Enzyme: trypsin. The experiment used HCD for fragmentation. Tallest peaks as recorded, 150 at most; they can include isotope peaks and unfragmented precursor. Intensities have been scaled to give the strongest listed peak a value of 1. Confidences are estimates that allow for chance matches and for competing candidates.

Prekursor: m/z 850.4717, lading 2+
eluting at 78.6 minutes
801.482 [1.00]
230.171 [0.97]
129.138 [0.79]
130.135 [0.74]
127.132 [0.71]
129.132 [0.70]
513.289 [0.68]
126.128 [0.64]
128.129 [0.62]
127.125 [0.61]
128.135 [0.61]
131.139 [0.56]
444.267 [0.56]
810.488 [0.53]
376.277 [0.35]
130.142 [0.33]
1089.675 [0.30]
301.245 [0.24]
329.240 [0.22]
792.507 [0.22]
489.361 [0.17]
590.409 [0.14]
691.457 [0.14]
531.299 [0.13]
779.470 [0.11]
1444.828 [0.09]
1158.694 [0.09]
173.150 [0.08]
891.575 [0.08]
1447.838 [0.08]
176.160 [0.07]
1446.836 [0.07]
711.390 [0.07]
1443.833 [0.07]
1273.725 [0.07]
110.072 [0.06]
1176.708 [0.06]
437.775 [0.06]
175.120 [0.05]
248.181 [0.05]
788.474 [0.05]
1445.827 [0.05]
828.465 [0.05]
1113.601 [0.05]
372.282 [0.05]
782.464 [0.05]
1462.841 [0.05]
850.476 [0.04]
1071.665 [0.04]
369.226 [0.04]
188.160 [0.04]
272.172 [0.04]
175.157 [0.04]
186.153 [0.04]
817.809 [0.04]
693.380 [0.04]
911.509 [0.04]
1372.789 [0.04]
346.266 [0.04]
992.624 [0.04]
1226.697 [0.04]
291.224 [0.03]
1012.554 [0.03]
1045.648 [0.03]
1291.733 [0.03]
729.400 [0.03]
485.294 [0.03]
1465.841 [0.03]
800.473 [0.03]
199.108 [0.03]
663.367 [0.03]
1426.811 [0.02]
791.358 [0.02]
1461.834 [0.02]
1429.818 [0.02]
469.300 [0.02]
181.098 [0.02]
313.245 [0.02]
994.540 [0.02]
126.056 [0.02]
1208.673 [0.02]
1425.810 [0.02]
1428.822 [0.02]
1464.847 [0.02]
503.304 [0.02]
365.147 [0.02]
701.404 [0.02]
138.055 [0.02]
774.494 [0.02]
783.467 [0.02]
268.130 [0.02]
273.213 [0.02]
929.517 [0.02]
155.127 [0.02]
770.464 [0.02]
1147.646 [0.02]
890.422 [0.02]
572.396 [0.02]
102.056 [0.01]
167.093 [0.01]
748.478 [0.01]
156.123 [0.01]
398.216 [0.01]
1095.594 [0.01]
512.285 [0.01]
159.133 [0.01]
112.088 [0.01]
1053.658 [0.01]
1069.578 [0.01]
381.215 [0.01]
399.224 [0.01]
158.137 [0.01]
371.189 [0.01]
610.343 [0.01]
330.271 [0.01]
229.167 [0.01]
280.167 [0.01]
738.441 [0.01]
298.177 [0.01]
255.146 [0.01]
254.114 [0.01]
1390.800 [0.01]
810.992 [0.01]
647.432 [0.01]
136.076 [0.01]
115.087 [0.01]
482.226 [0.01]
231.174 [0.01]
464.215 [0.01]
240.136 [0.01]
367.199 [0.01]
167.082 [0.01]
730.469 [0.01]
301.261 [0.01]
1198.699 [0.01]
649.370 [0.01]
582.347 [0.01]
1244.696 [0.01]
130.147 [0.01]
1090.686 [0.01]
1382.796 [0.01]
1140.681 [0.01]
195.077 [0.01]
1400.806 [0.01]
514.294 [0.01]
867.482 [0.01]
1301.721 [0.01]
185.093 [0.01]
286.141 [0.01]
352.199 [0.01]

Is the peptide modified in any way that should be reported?
Yes, the peptide bears a TMT 6/10/11-plex tag on the N-terminus, phosphorylation on S3 and a TMT 6/10/11-plex tag on K11.

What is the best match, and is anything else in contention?
[+229.1629]-VDS[+79.9663]PTVTTTLK[+229.1629]
Certainty: firm, 99%

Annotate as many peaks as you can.
126.13 reporter ion, 127.13 reporter ion, 127.13 reporter ion, 128.13 reporter ion, 128.14 reporter ion, 129.13 reporter ion, 129.14 reporter ion, 130.14 reporter ion, 130.14 reporter ion, 130.15 reporter ion, 131.14 reporter ion, 181.10 int PT-H2O, 199.11 int PT, 230.17 cleaved tag, 231.17 cleaved tag isotope, 280.17 int PTV-H2O, 298.18 int PTV, 301.25 a1, 329.24 b1, 376.28 y1, 399.22 int PTVT, 437.78 y6-NH3 2+, 444.27 b2, 489.36 y2, 513.29 b3-H3PO4, 514.29 b3-H3PO4 isotope, 572.40 y3-H2O, 590.41 y3, 610.34 b4-H3PO4, 691.46 y4, 711.39 b5-H3PO4, 774.49 y5-H2O, 791.36 b5-H2O, 792.51 y5, 801.48 parent-H3PO4 2+, 850.48 parent 2+, 890.42 b6-H2O, 891.58 y6, 911.51 b7-H3PO4, 992.62 y7, 1012.55 b8-H3PO4, 1071.67 y8-H2O, 1089.68 y8, 1090.69 y8 isotope, 1113.60 b9-H3PO4, 1158.69 y9-H3PO4, 1226.70 b10-H3PO4, 1273.73 y10-H3PO4

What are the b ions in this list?
b1 and b2.